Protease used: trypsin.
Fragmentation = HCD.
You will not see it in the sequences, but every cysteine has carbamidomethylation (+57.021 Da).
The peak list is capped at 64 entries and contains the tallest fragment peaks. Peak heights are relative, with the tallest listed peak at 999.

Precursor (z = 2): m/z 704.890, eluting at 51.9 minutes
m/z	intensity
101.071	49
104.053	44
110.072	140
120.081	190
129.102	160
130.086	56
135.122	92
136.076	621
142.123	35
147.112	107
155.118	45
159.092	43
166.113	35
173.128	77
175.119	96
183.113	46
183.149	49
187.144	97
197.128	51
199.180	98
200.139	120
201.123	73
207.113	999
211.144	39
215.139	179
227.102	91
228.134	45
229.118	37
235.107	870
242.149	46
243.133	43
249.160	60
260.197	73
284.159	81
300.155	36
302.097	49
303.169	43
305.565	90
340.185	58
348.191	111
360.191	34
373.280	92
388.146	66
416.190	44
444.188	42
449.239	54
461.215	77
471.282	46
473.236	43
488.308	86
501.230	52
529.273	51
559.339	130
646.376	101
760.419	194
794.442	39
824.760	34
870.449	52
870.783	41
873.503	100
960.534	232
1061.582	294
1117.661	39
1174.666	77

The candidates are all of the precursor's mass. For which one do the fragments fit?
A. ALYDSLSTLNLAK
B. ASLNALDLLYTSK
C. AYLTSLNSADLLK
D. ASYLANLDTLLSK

The answer is AYLTSLNSADLLK, option C. Per candidate, the matched b and y ions number 3 for A, 1 for B, 14 for C and 1 for D.

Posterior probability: 99%
Fragment ions: a2 207.113, b2 235.107, immonium Y 136.076, y10 1061.582, y9 960.534, y7 760.419, internal-LT 215.139, y1-H2O 129.102, y5 559.339, internal-LN-CO 200.139, b3 348.191, y1 147.112, y6 646.376, y8 873.503, internal-LT-CO 187.144, y3 373.280, y4 488.308, internal-SL-CO 173.128, y11 1174.666, y2 260.197, internal-SL 201.123, internal-NSAD 388.146, y1-NH3 130.086, b4 449.239, internal-LT-H2O 197.128, y4-NH3 471.282, internal-SL-H2O 183.113, internal-LN 228.134, internal-DL 229.118, internal-ADL 300.155